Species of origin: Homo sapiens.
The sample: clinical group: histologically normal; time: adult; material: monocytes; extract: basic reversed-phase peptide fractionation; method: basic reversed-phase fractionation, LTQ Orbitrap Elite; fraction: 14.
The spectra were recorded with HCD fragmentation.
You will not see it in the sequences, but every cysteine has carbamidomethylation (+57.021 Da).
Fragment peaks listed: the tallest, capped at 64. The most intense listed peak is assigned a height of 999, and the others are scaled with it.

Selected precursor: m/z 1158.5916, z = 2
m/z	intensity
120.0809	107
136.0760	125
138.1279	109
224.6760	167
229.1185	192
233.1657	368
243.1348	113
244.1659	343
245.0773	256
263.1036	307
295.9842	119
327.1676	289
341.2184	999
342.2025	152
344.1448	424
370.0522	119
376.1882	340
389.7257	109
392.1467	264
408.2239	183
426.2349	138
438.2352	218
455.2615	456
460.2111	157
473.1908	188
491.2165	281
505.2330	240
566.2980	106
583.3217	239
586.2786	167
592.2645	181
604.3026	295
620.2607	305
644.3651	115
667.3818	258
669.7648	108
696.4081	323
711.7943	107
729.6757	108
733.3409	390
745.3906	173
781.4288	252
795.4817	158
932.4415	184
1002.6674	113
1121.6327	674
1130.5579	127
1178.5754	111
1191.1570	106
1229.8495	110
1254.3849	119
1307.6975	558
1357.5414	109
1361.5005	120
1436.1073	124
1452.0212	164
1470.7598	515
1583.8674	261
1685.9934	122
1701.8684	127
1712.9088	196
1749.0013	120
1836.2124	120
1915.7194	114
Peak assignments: 120.0809 is immonium F | 136.0760 is immonium Y | 229.1185 is internal-EV | 233.1657 is a(2) | 243.1348 is internal-EI | 244.1659 is y(2) | 245.0773 is internal-DE | 263.1036 is internal-FD | 327.1676 is internal-PQT | 341.2184 is y(3) | 342.2025 is internal-VEI | 344.1448 is internal-DEV | 376.1882 is b(3) | 392.1467 is internal-FDE | 426.2349 is internal-PQTV | 438.2352 is y(4)-NH3 | 455.2615 is y(4) | 473.1908 is internal-DEVE | 491.2165 is internal-FDEV | 505.2330 is b(4) | 566.2980 is y(5)-NH3 | 583.3217 is y(5) | 586.2786 is b(5)-H2O | 604.3026 is b(5) | 667.3818 is internal-PQTVLQ | 696.4081 is y(6) | 733.3409 is b(6) | 795.4817 is y(7) | 1121.6327 is y(10) | 1307.6975 is y(12) | 1470.7598 is y(13) | 1583.8674 is y(14) | 1712.9088 is y(15)
Proposed peptides:
  IFDEVEIYGEPQTVLQNPPK, confident
Theoretical neutral mass: 2315.1685 Da
Share of listed intensity explained: 70%
From protein: Myoferlin (MYOF, Q9NZM1)
Taxon: Homo sapiens
Order taken from the database: I1-D3, G9-E10, P11-T13, P19-K20